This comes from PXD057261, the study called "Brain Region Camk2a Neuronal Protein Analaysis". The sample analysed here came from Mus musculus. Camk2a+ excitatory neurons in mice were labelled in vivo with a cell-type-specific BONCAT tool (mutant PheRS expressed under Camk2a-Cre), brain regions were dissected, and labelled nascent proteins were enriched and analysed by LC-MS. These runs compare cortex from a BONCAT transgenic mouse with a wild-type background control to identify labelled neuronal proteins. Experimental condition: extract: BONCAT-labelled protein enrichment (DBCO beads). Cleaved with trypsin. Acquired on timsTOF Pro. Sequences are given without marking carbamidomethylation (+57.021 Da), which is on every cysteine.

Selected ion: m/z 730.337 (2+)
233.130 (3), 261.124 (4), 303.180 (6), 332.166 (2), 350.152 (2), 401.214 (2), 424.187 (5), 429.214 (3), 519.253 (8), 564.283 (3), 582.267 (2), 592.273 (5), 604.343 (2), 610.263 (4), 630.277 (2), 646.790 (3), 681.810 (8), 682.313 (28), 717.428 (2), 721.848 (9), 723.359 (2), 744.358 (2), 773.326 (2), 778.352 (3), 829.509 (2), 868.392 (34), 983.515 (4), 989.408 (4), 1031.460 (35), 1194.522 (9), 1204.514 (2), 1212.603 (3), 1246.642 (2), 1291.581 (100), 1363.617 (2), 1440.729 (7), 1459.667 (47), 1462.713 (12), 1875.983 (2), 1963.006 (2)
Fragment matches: y9 at 1291.58 | precursor at 1459.67 | y7 at 1031.46 | y6 at 868.39 | y5 at 682.31 | y8 at 1194.52 | y4 at 519.25 | y10++ at 681.81 | y2 at 303.18 | internal PYY at 424.19 | b5 at 592.27 | internal PY at 261.12 | internal PYYW at 610.26 | b6 at 778.35 | a5 at 564.28 | internal PY-CO at 233.13 | b4 at 429.21 | internal PYYWY at 773.33 | internal YW at 350.15
Candidates, best first:
1) PAPYYWYTDQR	high, 99%
Mods: none; Chemical formula: C70H90N16O19; Matched intensity: 81%; Bond coverage: 8 of 10; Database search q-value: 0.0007; From protein: Asparagine--tRNA ligase, cytoplasmic (Nars1, Q8BP47); Taxon: Mus musculus; Observed mass: 1458.659 Da